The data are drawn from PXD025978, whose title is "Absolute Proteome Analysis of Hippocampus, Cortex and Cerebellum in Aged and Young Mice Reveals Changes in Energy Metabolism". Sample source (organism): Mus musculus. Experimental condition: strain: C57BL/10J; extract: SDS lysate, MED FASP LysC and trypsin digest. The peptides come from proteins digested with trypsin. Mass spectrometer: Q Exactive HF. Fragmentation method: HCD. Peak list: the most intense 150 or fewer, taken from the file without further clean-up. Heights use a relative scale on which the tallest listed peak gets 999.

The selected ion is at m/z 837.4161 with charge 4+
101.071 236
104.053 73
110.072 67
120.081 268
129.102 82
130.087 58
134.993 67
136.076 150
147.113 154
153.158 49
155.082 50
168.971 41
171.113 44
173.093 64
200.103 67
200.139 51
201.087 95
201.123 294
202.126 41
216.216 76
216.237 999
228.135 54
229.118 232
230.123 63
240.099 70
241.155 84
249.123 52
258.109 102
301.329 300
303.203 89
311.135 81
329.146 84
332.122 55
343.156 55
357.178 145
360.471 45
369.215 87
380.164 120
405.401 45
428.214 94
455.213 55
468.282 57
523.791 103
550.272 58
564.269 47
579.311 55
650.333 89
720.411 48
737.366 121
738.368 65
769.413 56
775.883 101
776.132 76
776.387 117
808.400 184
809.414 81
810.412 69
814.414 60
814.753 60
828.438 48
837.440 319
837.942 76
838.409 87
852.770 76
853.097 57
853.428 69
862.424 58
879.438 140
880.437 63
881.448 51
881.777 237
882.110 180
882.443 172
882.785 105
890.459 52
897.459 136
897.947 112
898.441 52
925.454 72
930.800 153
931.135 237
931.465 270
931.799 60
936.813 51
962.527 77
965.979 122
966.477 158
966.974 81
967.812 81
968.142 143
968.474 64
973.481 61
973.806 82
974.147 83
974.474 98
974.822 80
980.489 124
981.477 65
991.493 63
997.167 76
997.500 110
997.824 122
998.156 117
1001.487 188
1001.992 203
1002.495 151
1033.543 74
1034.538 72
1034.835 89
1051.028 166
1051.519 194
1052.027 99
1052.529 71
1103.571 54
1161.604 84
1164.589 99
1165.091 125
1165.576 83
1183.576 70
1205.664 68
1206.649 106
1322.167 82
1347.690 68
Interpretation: VEQAEFSDLNLVAHANGGFSVDMEVLRN(+0.98)GVK
Reliability: probable
Modified residues: deamidation on N28
Error: +1.6 ppm
Explained intensity: 42%
Cleavages seen: 18 of 30
Source protein: Synapsin-1 (Syn1, O88935)
Organism: Mus musculus
Precursor neutral mass: 3345.635 Da
Matched peaks: 201.123 is a2, 931.465 is y26^3 13C2, 120.081 is immonium F, 931.135 is y26^3 13C, 881.777 is y25^3, 101.071 is immonium Q, 229.118 is b2, 1001.992 is y19^2 13C, 1001.487 is y19^2, 882.110 is y25^3 13C, 882.443 is y25^3 13C2, 1051.028 is y20^2, 966.477 is y18^2 13C, 147.113 is y1, 930.800 is y26^3, 1002.495 is y19^2 13C2, 357.178 is b3, 897.459 is y17^2, 1165.091 is y22^2 13C, 965.979 is y18^2, 776.387 is y14^2, 882.785 is y25^3 13C3, 523.791 is y9^2, 1164.589 is y22^2, 428.214 is b4, 303.203 is y3, 1161.604 is y10, 329.146 is int(EQA), 129.102 is y1-18, 1322.167 is y25^2, 966.974 is y18^2 13C2, 311.135 is int(EQA-18), 852.770 is y24^3, 104.053 is immonium M, 1347.690 is y12, 110.072 is immonium H, 230.123 is b2 13C, 814.753 is y23^3 13C, 814.414 is y23^3, 931.799 is y26^3 13C3, 130.087 is y1-17, 202.126 is a2 13C